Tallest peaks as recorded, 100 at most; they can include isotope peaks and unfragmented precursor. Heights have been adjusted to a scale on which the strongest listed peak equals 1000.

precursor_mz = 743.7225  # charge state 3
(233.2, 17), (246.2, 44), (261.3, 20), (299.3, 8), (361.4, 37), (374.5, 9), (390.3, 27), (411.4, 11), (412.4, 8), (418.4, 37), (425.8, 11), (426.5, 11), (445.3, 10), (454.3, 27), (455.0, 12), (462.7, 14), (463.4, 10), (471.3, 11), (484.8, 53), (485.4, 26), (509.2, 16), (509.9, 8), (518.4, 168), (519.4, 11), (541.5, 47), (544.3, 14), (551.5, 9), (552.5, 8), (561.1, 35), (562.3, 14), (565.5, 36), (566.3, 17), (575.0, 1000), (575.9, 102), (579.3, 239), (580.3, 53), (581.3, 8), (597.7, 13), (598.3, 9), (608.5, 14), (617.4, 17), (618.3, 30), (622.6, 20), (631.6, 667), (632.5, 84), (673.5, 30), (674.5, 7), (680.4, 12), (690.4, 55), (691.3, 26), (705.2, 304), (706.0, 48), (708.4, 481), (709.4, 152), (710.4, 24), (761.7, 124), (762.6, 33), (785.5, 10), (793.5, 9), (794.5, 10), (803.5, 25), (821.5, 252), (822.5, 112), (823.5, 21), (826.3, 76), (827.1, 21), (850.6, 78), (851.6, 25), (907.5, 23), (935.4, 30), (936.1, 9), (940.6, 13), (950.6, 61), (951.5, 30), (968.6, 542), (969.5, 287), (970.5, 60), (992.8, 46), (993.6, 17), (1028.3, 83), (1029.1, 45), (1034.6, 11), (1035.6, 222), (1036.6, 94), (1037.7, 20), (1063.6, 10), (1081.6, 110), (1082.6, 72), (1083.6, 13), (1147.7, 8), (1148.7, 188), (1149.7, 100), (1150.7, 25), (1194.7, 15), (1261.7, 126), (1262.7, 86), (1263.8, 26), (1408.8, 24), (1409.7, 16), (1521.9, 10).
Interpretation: [iTRAQ8plex]-LM[Oxidation]GDLGQLIFLEW[Dioxidation]DAR
P(correct): 90%
PTMs: an iTRAQ 8-plex tag on the N-terminus, oxidation on M2 and dioxidation on W13
Precursor error: +0.1 ppm
Explained intensity: 83%
Cleavages seen: 13 of 15
Precursor neutral mass: 2228.146 Da
Order taken from the database: G3-L5
Fragment annotation:
575.0 b(8)(2+)
631.6 b(9)(2+)
968.6 y(7)
708.4 y(5)
705.2 b(10)(2+)
969.5 y(7) isotope
821.5 y(6)
579.3 y(4)
1035.6 b(7)
1148.7 b(8)
518.4 b(7)(2+)
709.4 y(5) isotope
1261.7 b(9)
761.7 b(11)(2+)
822.5 y(6) isotope
1081.6 y(8)
1149.7 b(8) isotope
1036.6 b(7) isotope
1262.7 b(9) isotope
1028.3 b(15)(2+)
850.6 b(5)
826.3 b(12)(2+)
1082.6 y(8) isotope
950.6 y(7)-18
484.8 y(7)(2+)
580.3 y(4) isotope
541.5 y(8)(2+)
992.8 b(14)(2+)
246.2 y(2)
361.4 y(3)
418.4 b(1)
565.5 b(2)
390.3 a(1)
851.6 b(5) isotope
803.5 y(6)-18
1408.8 b(10)
907.5 b(6)
566.3 b(2) isotope
1409.7 b(10) isotope
1194.7 y(9)

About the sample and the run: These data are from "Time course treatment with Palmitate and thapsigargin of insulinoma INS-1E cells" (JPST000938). Organism: Rattus rattus. Sample details: material: INS-1E insulinoma cells; strain: INS-1E. Proteolysis: trypsin. MS2 spectra: CID, acquired on LTQ Orbitrap Velos. Low-resolution MS/MS; allow 0.5 m/z on fragment masses.